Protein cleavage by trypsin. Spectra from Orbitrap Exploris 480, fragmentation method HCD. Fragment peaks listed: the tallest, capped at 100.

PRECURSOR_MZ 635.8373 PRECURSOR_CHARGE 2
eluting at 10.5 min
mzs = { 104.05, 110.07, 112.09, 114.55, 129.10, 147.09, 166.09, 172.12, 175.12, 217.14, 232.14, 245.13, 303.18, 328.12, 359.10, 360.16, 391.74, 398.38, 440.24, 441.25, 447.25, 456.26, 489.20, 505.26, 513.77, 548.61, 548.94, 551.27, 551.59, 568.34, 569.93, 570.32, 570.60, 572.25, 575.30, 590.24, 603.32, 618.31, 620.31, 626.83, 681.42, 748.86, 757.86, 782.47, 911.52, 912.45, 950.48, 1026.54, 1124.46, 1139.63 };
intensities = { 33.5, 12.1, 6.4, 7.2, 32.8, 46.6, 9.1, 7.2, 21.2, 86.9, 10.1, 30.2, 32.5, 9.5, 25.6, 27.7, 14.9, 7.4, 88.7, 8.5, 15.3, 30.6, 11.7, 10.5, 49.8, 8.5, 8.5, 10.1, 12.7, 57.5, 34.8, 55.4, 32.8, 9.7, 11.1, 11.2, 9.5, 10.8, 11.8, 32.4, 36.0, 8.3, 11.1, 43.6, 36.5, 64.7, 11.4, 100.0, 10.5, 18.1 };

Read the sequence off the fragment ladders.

Precursor record: m/z 635.8373 | charge 2+ | neutral mass 1269.660 Da.

y series read C-terminus first; origin at water plus a proton (19.018):
y1 175.12: +156.10 = R
y2 232.14: +57.02 = G
y3 303.18: +71.04 = A
y4 440.24: +137.06 = H
y5 568.34: +128.10 = K
y6 681.42: +113.08 = L/I
y7 782.47: +101.05 = T
y8 911.52: +129.05 = E
y9 1026.54: +115.02 = D
y10 1139.63: +113.09 = L/I
From: last y ion; to: whole peptide (MH+); difference: 131.04 = M

b series, reading in from the N-terminus, initial value a proton (1.007):
b2 245.13: +244.12 = a gap that fits F + P, or L/I + M (order open)
b3 360.16: +115.03 = D
b4 489.20: +129.04 = E
b5 590.24: +101.04 = T

Peptide: MLDETLKHAGR | calculated mass: 1269.650 Da. Telling L from I takes more than these masses.

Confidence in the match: very high
Assigned peaks: 104.05 is imm(M); 110.07 is imm(H); 112.09 is imm(R-NH3); 175.12 is y1; 217.14 is a2; 232.14 is y2; 245.13 is b2; 303.18 is y3; 360.16 is b3; 391.74 is y7²⁺; 440.24 is y4; 447.25 is y8-H2O²⁺; 456.26 is y8²⁺; 489.20 is b4; 505.26 is y9-NH3²⁺; 513.77 is y9²⁺; 568.34 is y5; 570.32 is y10²⁺; 572.25 is b5-H2O; 590.24 is b5; 626.83 is prec-H2O²⁺; 681.42 is y6; 782.47 is y7; 911.52 is y8; 950.48 is b8-H2O; 1026.54 is y9; 1139.63 is y10